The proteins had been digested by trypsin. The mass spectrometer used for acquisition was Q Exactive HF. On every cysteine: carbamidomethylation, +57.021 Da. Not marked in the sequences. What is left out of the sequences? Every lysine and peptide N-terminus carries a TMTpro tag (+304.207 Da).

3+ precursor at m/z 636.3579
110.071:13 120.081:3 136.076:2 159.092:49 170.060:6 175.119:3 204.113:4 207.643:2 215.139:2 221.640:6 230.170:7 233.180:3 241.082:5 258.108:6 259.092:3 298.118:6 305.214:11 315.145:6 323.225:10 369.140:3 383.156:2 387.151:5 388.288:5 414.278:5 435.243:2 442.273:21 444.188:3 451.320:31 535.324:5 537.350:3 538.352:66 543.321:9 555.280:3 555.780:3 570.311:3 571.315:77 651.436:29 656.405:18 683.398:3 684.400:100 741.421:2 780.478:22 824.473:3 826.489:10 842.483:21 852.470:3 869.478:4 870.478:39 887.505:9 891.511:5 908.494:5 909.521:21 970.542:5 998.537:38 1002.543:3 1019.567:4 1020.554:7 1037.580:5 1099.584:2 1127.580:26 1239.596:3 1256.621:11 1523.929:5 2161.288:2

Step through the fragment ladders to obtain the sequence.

Precursor neutral mass is 1906.052 Da (m/z 636.3579, charge state 3+).

y ladder (C-terminus first), start = water + proton (19.018):
y1 451.320: +432.302 = K(+304.21)
y2 538.352: +87.032 = S
y3 651.436: +113.084 = L/I
y4 780.478: +129.042 = E
y5 909.521: +129.043 = E
y6 1037.580: +128.059 = Q
The last y ion falls 869.48 short of MH+, which corresponds to a gap (residues unknown)

Reading the b ions from the N-terminus, with a proton (1.007) as the start:
b1 442.273: +441.266 = H with the terminal +304.21
b2 571.315: +129.042 = E
b3 684.400: +113.085 = L/I
b4 870.478: +186.078 = W
b5 998.537: +128.059 = Q
b6 1127.580: +129.043 = E
b7 1256.621: +129.041 = E
Beyond the last b ion, up to the whole peptide (MH+, less water): 632.43 = a gap (residues unknown)

Calculated mass 1906.045 Da; matched peptide HELWQEELSK. The masses do not tell L from I, so that choice is not read from the ladders.

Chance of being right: 99%
Matched peaks:
451.320 → y1 +K
538.352 → y2 +S
651.436 → y3 +L
780.478 → y4 +E
909.521 → y5 +E
1037.580 → y6 +Q
442.273 → b1 +H
221.640 → b1^2
571.315 → b2 +E
684.400 → b3 +L
870.478 → b4 +W
998.537 → b5 +Q
1127.580 → b6 +E
1256.621 → b7 +E
891.511 → y5-H2O
1019.567 → y6-H2O
1020.554 → y6-NH3
852.470 → b4-H2O
555.780 → b6-NH3^2
1239.596 → b7-NH3
414.278 → a1
543.321 → a2
656.405 → a3
842.483 → a4
970.542 → a5
1099.584 → a6
241.082 → internal-EE-H2O
258.108 → internal-QE
259.092 → internal-EE
315.145 → internal-WQ
369.140 → internal-QEE-H2O
387.151 → internal-QEE
444.188 → internal-WQE
110.071 → imm. H
159.092 → imm. W
305.214 → intact tag